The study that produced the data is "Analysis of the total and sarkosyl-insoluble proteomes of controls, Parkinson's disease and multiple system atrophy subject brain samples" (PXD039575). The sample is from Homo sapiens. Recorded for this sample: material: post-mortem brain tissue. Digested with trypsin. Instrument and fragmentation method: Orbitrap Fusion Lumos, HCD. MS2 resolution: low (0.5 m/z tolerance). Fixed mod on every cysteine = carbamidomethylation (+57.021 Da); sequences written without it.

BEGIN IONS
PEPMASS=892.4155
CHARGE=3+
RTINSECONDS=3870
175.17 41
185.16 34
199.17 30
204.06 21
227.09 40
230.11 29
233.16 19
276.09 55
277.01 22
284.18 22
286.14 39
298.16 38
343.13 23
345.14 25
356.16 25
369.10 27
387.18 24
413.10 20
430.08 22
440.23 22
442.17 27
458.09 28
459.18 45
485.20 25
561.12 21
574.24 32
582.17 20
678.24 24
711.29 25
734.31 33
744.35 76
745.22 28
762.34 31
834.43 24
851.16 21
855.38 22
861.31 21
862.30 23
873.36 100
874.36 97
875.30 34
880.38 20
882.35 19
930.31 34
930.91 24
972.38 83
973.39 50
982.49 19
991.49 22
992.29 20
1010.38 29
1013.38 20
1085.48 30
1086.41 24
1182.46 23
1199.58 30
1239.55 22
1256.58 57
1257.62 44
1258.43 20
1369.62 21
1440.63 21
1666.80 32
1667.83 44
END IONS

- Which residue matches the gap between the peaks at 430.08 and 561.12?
  The observed gap, 131.04, agrees with the residue mass of methionine (M), 131.04.

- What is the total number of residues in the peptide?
  Length: 24 residues.

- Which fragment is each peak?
  175.17 = y(1), 230.11 = y(3)++, 276.09 = b(2), 345.14 = a(3), 430.08 = b(4), 442.17 = y(3)-NH3, 459.18 = y(3), 561.12 = b(5), 574.24 = y(4), 744.35 = y(6), 745.22 = y(6) isotope, 855.38 = y(7)-H2O, 862.30 = b(8)-H2O, 873.36 = y(7), 880.38 = b(8), 972.38 = y(8), 973.39 = y(8) isotope, 1085.48 = y(9), 1086.41 = y(9) isotope, 1182.46 = b(22)++ or y(10)-NH3, 1199.58 = y(10), 1239.55 = y(11)-NH3, 1256.58 = y(11), 1257.62 = y(11) isotope, 1369.62 = y(12), 1440.63 = y(13), 1666.80 = y(15)

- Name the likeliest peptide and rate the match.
  CDPGMTAFEPEALGNLVEGLDFHR
Probability correct: 99%

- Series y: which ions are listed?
  y1, y3, y4, y6, y7, y8, y9, y10, y11, y12, y13 and y15.

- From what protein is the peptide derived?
  Calcium/calmodulin-dependent protein kinase type II subunit alpha (CAMK2A, Q9UQM7), residues 373 to 396.